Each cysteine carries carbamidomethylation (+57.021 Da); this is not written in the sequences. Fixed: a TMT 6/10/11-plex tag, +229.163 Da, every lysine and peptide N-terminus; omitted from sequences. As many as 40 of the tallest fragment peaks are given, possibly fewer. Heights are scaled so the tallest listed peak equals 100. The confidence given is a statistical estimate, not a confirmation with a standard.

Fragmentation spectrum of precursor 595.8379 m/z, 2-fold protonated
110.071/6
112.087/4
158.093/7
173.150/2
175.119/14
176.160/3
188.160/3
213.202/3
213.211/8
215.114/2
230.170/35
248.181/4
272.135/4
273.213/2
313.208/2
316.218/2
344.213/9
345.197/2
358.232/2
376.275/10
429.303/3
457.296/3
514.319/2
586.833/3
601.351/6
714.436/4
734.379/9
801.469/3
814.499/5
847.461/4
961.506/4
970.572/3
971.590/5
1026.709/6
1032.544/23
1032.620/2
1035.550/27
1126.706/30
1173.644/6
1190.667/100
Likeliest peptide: NIGSLSTGGR (confident, 99%)
PTMs: only the fixed ones
Elemental formula: C46[13C]4H88N15[15N]O17
Precursor neutral mass: 1189.661 Da
Peptide ends: one end was not made by the enzyme
Residues whose order the peaks leave open: T7-G9
Interpreted peaks:
110.071/6 = ?
112.087/4 = imm. R-NH3
158.093/7 = y1-NH3
173.150/2 = ?
175.119/14 = y1
176.160/3 = ?
188.160/3 = ?
213.202/3 = ?
213.211/8 = ?
215.114/2 = y2-NH3
230.170/35 = whole tag
248.181/4 = ?
272.135/4 = y3-NH3
273.213/2 = ?
313.208/2 = ?
316.218/2 = a1
344.213/9 = b1
345.197/2 = ?
358.232/2 = ?
376.275/10 = ?
429.303/3 = a2
457.296/3 = b2
514.319/2 = b3
586.833/3 = parent-H2O(2+)
601.351/6 = b4
714.436/4 = b5
734.379/9 = y8
801.469/3 = b6
814.499/5 = ?
847.461/4 = y9
961.506/4 = ?
970.572/3 = ?
971.590/5 = ?
1026.709/6 = ?
1032.544/23 = ?
1032.620/2 = ?
1035.550/27 = ?
1126.706/30 = ?
1173.644/6 = ?
1190.667/100 = parent

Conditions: The sample was prepared from Homo sapiens. Sample details: material: esophageal biopsy; multiplexed: Barrett's esophagus, paired adjacent normal and non-Barrett's control biopsies. Protease: trypsin. Instrument for these spectra: Q Exactive HF-X. Fragments with a clear isotope pattern were recalculated as singly charged ions.